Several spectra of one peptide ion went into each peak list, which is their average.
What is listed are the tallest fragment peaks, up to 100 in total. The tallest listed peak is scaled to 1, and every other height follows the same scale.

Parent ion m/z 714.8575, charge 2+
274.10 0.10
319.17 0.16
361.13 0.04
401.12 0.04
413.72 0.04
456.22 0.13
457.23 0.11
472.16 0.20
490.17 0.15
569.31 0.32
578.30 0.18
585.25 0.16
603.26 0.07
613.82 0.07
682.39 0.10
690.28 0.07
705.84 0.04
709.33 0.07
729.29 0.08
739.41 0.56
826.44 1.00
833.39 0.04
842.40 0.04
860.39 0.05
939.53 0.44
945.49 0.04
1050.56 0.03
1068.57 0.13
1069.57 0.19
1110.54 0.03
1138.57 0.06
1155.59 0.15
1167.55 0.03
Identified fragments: 319.17 y3 +GSR, 456.22 y4 +H, 569.31 y5 +I, 682.39 y6 +L, 739.41 y7 +G, 826.44 y8 +S, 413.72 y8++, 939.53 y9 +L, 1068.57 y10 +E, 1155.59 y11 +S, 578.30 y11++, 613.82 y12++ +A, 274.10 b3 +DSA, 361.13 b4 +S, 490.17 b5 +E, 603.26 b6 +L, 690.28 b7 +S, 860.39 b9 +GL, 1110.54 b11 +IH, 1167.55 b12 +G, 1050.56 y10-H2O, 1138.57 y11-NH3, 472.16 b5-H2O, 585.25 b6-H2O, 729.29 b8-H2O, 842.40 b9-H2O, 705.84 precursor-H2O++
Putative peptide: DSASELSGLIHGSR, probability 0.99
Chemical formula: C58H97N19O23 | Calculated monoisotopic mass: 1427.7005 Da | Share of listed intensity explained: 90% | Bonds covered: 11 of 13

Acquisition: organism=Zea mays. Peptides were fragmented with CID.